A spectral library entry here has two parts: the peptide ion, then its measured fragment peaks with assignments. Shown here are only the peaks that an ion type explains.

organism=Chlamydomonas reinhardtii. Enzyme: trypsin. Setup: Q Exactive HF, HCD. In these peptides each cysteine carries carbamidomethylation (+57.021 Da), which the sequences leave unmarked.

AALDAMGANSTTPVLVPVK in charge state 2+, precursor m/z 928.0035
115.087 6 a2
129.102 14 y1-H2O
130.086 6 y1-NH3
143.081 15 b2
147.113 28 y1
169.133 15 int. PV-CO
197.128 19 int. PV
229.118 8 int. LD
246.181 9 y2
256.165 6 b3
260.106 5 int. AMG
300.156 21 int. ALD
310.212 8 int. PVL
343.234 100 y3
371.193 19 b4
409.280 7 int. PVLV
442.229 14 b5
442.302 19 y4
555.384 5 y5
751.509 16 y7
852.552 6 y8
953.597 6 y9
1040.623 7 y10
1154.684 11 y11
1282.743 24 y13
1413.757 10 y14
P(correct): 99%